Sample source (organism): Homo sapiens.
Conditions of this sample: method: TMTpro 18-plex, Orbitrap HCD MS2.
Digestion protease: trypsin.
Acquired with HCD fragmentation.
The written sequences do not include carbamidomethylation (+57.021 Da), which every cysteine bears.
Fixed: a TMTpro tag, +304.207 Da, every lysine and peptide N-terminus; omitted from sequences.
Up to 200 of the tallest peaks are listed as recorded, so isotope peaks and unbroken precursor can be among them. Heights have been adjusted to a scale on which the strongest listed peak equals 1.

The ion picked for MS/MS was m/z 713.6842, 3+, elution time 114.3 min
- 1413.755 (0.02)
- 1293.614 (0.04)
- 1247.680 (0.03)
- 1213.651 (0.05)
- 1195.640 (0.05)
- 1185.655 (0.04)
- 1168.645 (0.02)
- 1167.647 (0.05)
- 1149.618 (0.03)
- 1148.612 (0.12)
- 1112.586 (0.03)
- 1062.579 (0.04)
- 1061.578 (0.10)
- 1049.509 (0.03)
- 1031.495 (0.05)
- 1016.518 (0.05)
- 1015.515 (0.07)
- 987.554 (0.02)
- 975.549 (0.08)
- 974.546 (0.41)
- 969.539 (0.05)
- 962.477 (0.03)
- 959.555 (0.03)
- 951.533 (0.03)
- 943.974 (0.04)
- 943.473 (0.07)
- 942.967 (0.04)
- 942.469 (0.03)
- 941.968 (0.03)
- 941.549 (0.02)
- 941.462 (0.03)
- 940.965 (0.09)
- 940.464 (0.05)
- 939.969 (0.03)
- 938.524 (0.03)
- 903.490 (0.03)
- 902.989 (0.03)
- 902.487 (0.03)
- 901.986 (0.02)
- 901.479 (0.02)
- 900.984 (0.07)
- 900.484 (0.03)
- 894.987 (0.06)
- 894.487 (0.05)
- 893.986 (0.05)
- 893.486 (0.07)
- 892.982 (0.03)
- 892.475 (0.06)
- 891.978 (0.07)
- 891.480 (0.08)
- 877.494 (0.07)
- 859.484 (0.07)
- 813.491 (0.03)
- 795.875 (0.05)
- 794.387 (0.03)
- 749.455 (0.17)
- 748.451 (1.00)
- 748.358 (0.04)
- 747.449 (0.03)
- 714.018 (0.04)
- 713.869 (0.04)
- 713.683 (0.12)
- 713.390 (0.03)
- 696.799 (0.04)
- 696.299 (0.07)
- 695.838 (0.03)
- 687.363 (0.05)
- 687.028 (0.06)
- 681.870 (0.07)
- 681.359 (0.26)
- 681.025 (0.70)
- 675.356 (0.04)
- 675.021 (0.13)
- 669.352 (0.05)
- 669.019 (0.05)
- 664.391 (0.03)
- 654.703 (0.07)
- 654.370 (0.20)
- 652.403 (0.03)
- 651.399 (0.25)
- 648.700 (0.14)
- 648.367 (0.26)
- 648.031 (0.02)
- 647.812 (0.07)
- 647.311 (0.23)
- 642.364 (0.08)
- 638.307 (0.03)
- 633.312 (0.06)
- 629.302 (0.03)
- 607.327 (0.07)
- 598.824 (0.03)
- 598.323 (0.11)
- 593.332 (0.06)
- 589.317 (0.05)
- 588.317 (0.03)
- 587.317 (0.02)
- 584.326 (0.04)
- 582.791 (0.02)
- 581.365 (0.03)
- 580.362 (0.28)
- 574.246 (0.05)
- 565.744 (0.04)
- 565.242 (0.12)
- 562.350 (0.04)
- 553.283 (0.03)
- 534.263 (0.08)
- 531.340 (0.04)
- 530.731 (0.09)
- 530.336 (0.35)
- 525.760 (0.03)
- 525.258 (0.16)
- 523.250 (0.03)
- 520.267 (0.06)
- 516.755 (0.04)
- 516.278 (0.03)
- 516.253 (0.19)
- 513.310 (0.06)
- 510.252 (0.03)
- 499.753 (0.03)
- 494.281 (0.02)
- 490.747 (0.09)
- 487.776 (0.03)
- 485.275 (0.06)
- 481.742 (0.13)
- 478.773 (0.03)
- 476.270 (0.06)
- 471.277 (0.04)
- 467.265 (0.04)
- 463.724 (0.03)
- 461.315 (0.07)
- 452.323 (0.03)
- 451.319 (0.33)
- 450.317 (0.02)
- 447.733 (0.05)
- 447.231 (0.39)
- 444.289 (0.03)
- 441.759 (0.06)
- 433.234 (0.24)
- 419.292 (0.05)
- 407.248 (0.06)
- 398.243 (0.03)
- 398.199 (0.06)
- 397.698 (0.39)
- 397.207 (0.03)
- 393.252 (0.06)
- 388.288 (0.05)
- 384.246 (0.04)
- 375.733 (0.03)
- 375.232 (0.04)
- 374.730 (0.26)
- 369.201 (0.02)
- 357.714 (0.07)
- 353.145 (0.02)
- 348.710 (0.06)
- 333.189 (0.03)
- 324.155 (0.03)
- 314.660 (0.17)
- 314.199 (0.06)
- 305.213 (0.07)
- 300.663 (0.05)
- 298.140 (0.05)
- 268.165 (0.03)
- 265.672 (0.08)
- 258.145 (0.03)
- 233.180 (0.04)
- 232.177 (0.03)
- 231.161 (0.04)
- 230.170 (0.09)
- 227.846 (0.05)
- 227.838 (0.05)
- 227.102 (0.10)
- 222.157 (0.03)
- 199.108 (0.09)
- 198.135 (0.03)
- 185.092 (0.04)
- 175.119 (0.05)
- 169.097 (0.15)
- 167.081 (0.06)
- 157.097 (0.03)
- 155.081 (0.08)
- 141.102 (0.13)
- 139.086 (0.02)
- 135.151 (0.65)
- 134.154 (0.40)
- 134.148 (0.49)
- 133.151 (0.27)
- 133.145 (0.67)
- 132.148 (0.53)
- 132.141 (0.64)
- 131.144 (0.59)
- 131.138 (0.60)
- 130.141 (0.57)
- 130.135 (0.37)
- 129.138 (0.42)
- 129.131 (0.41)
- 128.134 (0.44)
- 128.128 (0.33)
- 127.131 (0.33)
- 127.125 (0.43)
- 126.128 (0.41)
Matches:
* RS[Phospho]PS[Phospho]VSSPEPAEK	99%
Modified residues: phosphorylation on S2 and phosphorylation on S4; Molecular formula: C73[13C]14H147N19[15N]4O34P2; Theoretical neutral mass: 2138.0307 Da; Precursor mass error: +0.0 ppm; Bonds covered: 11 of 12; Protein's organism: Homo sapiens
Matched peaks:
- tag reporter, 126.128
- tag reporter, 127.125
- tag reporter, 127.131
- tag reporter, 128.128
- tag reporter, 128.134
- tag reporter, 129.131
- tag reporter, 129.138
- tag reporter, 130.135
- tag reporter, 130.141
- tag reporter, 131.138
- tag reporter, 131.144
- tag reporter, 132.141
- tag reporter, 132.148
- tag reporter, 133.145
- tag reporter, 133.151
- tag reporter, 134.148
- tag reporter, 134.154
- tag reporter, 135.151
- int. PA-28, 141.102
- int. SP-28, 157.097
- int. SP-18, 167.081
- int. PA, 169.097
- int. SP, 185.092
- int. PE-28, 199.108
- int. PE, 227.102
- b1^2, 231.161
- b2-98^2, 265.672
- int. EPA, 298.140
- intact tag, 305.213
- b3-98^2, 314.199
- b2^2, 314.660
- int. PEP, 324.155
- y4^2, 374.730
- y4^2 iso1, 375.232
- y4^2 iso2, 375.733
- b4-98^2, 397.698
- b4-98^2 iso1, 398.199
- b5-98^2, 447.231
- b5-98^2 iso1, 447.733
- y1, 451.319
- y1 iso1, 452.323
- b1, 461.315
- y6-18^2, 478.773
- y6^2, 487.776
- b6-98^2, 490.747
- b2-98, 530.336
- b6-18^2, 530.731
- b2-98 iso1, 531.340
- b7-98^2, 534.263
- y2-18, 562.350
- b7-18^2, 574.246
- y2, 580.362
- y2 iso1, 581.365
- b8-98^2, 582.791
- b9-98^2, 647.311
- b9-98^2 iso1, 647.812
- y3, 651.399
- y3 iso1, 652.403
- precursor-98^3, 681.025
- precursor-98^3 iso1, 681.359
- b10-98^2, 695.838
- b9^2, 696.299
- b9^2 iso1, 696.799
- precursor^3, 713.683
- precursor^3 iso1, 714.018
- y4, 748.451
- y4 iso1, 749.455
- b4-98, 794.387
- b12-98^2, 795.875
- y5-18, 859.484
- y5, 877.494
- y6, 974.546
- y6 iso1, 975.549
- y7, 1061.578
- y7 iso1, 1062.579
- y8, 1148.612
- y8 iso1, 1149.618
- y9, 1247.680
- b9-98, 1293.614
- y11-98, 1413.755